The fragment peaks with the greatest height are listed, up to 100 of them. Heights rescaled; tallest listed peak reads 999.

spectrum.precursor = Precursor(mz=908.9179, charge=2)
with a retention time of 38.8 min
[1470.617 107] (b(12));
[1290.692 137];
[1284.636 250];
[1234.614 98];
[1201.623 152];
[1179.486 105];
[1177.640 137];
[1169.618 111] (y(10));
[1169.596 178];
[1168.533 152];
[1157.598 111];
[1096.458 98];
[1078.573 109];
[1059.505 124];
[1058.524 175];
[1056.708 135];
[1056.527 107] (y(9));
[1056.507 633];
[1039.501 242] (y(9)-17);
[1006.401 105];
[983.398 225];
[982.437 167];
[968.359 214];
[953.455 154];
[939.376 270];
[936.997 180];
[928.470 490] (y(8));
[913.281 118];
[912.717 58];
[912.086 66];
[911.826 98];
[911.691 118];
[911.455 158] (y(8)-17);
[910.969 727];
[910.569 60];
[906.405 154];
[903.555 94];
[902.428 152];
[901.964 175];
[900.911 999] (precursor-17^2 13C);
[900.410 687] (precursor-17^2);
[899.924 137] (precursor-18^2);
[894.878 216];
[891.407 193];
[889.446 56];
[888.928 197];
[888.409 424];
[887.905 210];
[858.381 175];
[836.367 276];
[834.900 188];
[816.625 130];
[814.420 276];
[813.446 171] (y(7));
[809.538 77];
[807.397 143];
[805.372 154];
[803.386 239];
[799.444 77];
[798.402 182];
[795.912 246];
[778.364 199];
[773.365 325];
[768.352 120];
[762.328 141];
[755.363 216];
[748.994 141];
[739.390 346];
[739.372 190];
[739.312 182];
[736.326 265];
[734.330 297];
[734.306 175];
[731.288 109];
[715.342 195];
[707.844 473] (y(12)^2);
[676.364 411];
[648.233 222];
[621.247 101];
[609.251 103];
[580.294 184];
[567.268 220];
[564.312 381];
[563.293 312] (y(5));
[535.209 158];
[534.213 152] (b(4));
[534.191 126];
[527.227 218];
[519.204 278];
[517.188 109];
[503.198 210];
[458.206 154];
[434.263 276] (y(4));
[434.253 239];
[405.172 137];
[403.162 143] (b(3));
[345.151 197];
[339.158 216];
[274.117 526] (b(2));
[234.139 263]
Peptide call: C(+57.02)LEMNLQDHIESISK - 99%
PTMs: carbamidomethylation on C1 | Formula: C75H125N21O27S2 | Mass error: -15.6 ppm

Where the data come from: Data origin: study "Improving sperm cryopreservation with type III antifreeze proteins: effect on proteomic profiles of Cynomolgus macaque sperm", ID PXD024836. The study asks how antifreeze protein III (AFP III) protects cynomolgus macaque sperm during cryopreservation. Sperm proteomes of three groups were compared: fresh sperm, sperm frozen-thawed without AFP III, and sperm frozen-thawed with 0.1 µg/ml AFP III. Experimental condition: organism: Macaca fascicularis; material: sperm. Peptides were produced with trypsin as the protease. Instrument = timsTOF Pro.